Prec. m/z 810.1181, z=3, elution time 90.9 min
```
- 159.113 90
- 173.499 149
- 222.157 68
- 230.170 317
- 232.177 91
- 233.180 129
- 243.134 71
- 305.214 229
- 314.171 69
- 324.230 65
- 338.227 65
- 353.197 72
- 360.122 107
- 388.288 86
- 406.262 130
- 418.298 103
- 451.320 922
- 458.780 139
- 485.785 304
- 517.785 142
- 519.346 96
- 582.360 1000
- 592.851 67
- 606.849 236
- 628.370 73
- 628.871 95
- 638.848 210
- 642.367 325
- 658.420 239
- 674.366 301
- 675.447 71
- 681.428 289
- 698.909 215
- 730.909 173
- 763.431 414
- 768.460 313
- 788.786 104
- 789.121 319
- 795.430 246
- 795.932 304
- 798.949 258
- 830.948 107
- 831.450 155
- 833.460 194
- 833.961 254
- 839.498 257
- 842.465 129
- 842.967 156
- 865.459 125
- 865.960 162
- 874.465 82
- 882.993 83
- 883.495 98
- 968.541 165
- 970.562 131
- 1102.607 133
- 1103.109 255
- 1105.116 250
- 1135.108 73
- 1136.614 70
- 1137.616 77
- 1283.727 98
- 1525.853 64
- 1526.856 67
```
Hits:
1) (tmtpro)-TIRPM(ox)DIEAIEASVMK(tmtpro)	99%
Matched intensity: 55%
Cleavages seen: 12 of 15
Source protein: Pyruvate dehydrogenase E1 component subunit beta, mitochondrial (Pdhb, P49432)
Protein positions: 270-285
Neutral mass: 2427.332 Da
Stretches of unproven order: P4-D6, I7-E8
Ion assignments:
243.134: IE internal
305.214: cleaved tag
314.171: IEA internal
338.227: b3 2+
360.122: PM(ox)D internal
406.262: b1
451.320: y1
517.785: b6 2+
519.346: b2
582.360: y2
638.848: b8 2+
658.420: b3-NH3
674.366: b9 2+
675.447: b3
681.428: y3
730.909: b10 2+
768.460: y4
788.786: prec-CH4SO 3+
795.430: b11 2+
795.932: b11 2+ isotope
830.948: b12 2+
831.450: b12 2+ isotope
839.498: y5
865.459: b13-H2O 2+
865.960: b13-H2O 2+ isotope
874.465: b13 2+
968.541: y6
970.562: b6-CH4SO
1283.727: b9-CH4SO
1525.853: b11-CH4SO
1526.856: b11-CH4SO isotope

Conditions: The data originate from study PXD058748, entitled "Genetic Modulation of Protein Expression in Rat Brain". Sample from Rattus norvegicus. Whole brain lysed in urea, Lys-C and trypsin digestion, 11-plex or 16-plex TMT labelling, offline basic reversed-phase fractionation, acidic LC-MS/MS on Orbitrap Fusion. The sample: material: whole brain. Proteolysis: trypsin. Fragment spectra were generated by HCD and measured on Orbitrap Fusion.